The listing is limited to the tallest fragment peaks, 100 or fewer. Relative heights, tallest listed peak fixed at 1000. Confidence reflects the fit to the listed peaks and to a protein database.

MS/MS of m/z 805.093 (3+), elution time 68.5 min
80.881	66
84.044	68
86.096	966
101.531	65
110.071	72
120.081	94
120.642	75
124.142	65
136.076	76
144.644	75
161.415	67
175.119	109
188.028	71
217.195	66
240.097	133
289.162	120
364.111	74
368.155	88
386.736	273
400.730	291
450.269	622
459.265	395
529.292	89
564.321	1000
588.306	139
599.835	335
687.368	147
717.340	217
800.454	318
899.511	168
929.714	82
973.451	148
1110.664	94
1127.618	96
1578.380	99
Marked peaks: 175.119 is y1 | 289.162 is y2 | 459.265 is y4 | 588.306 is y5 | 717.340 is y6 | 973.451 is y8 | 687.368 is b5 | 800.454 is b6 | 400.730 is b6++ | 899.511 is b7 | 450.269 is b7++ | 1127.618 is b9 | 564.321 is b9++ | 599.835 is b10++ | 84.044 is imm E-H2O | 86.096 is imm L/I
Call: (+144.10)-RTPMGIVLDALEQQEEGINR - confident, 99%
Mods: an iTRAQ 4-plex tag on the N-terminus
Calculated monoisotopic mass: 2412.2553 Da
Intensity explained: 75%
Cleavages seen: 11 of 19
Precursor neutral mass: 2412.257 Da

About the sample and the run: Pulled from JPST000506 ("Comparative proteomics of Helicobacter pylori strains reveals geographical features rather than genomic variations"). Experimental condition: organism: Helicobacter pylori. For digestion, trypsin was used.